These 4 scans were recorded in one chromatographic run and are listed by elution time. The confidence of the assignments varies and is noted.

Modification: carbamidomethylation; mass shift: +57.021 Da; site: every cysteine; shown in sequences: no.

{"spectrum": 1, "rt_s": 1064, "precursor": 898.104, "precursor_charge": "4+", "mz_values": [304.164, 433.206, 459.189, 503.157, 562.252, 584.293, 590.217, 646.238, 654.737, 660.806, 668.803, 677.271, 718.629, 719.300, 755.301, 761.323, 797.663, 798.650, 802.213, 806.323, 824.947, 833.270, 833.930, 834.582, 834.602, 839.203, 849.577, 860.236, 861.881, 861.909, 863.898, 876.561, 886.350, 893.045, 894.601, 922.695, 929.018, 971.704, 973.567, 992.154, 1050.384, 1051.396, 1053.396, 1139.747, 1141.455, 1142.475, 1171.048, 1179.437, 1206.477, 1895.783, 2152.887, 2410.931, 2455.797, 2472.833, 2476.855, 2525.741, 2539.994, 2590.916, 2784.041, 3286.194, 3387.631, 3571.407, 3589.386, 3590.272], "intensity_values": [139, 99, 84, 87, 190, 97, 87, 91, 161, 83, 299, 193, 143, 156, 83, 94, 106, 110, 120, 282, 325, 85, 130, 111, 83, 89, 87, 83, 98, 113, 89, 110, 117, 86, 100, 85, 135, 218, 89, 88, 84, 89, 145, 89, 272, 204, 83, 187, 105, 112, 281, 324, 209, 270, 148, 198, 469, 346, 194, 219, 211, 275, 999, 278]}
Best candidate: MHNLHGTKPPPS[Phospho]EGSDEEEEEEDEEDEEER (prob. 35%) or MHNLHGTKPPPSEGS[Phospho]DEEEEEEDEEDEEER (prob. 30%) or MHNLHGT[Phospho]KPPPSEGSDEEEEEEDEEDEEER (prob. 25%)
Positional isomers that this scan does not fully resolve.
Peak annotations (first sequence): 304.164 [y(2)], 433.206 [y(3)], 562.252 [y(4)], 677.271 [y(5)], 806.323 [y(6)], 1050.384 [y(8)], 1179.437 [y(9)], 590.217 [y(9)++], 654.737 [y(10)++], 2476.855 [y(20)], 2152.887 [b(19)], 1141.455 [b(20)++], 2410.931 [b(21)], 2539.994 [b(22)], 2784.041 [b(24)], 971.704 [b(25)+++], 3286.194 [b(28)], 646.238 [y(10)-NH3++], 3589.386 [precursor], 1051.396 [y(8) isotope]

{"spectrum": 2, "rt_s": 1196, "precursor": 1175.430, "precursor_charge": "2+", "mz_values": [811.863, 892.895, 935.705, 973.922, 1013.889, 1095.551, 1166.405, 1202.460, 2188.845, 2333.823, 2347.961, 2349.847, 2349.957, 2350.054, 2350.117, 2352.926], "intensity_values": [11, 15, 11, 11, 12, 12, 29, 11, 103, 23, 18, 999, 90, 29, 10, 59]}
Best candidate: NMGGPY[Phospho]GGGNYGPGGSGGSGGY[Phospho]GGR (prob. 10%) or NMGGPYGGGNY[Phospho]GPGGSGGSGGY[Phospho]GGR (prob. 10%) or NMGGPYGGGNY[Phospho]GPGGSGGS[Phospho]GGYGGR (prob. 10%) or NMGGPY[Phospho]GGGNYGPGGSGGS[Phospho]GGYGGR (prob. 10%)
Positional isomers that this scan does not fully resolve.
Peak annotations (first sequence): 1202.460 [y(14)], 1166.405 [precursor-H2O++], 2349.847 [precursor]

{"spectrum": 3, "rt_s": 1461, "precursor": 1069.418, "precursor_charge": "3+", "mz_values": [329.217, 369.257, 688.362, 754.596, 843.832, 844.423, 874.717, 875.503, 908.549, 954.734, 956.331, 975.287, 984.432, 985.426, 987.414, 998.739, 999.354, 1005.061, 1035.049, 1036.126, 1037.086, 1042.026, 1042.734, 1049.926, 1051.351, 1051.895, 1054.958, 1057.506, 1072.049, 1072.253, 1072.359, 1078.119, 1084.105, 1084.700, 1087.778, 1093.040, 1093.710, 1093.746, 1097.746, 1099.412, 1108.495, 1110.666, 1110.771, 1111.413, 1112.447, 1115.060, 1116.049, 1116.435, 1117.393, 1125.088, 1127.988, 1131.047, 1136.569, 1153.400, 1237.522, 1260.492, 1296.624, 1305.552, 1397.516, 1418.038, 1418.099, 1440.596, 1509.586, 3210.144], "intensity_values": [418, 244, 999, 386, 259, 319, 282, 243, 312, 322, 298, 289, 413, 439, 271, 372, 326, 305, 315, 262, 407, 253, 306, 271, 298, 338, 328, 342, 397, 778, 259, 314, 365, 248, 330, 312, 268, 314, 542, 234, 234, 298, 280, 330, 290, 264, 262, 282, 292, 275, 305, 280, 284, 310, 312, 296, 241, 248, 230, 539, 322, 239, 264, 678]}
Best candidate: unknown

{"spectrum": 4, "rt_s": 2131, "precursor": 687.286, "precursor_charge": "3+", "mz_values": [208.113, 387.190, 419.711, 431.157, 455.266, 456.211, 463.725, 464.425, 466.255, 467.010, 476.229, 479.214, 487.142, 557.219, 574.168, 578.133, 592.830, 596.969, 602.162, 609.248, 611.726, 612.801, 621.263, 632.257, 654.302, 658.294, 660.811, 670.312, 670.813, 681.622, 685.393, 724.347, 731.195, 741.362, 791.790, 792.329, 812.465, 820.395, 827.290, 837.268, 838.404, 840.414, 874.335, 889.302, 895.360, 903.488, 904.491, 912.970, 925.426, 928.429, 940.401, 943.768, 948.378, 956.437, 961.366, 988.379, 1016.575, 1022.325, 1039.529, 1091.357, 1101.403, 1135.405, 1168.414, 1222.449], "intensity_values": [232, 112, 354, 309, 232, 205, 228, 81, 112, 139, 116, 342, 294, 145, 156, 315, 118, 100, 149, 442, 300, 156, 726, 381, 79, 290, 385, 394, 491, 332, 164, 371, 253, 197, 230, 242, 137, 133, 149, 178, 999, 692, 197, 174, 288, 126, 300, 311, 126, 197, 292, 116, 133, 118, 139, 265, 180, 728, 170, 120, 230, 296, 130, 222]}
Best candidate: FSGWY[Phospho]DADLSPAGHEEAK (prob. 85%) or FS[Phospho]GWYDADLSPAGHEEAK (prob. 5%)
Positional isomers that this scan does not fully resolve.
Peak annotations (first sequence): 476.229 [y(4)], 670.312 [y(6)], 741.362 [y(7)], 838.404 [y(8)], 419.711 [y(8)++], 925.426 [y(9)], 612.801 [y(12)++], 609.248 [y(16)+++], 1022.325 [b(8)], 1135.405 [b(9)], 1222.449 [b(10)], 820.395 [y(8)-H2O], 889.302 [b(7)-H2O], 948.378 [b(17)-H2O++], 681.622 [precursor-NH3+++], 574.168 [int SGWY[Phospho]], 602.162 [int GWY[Phospho]D], 621.263 [int PAGHEE]

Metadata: organism=Homo sapiens. HEK293T cells expressing GFP-fused SRC kinase domain variants were compared with GFP-only control cells. Phosphopeptides were enriched and analysed by phosphoproteomics to study the effects of the variants. Recorded for this sample: strain: HEK293T; material: cell lysate; extract: TiO2 phosphopeptide enrichment. The peptides come from proteins digested with trypsin.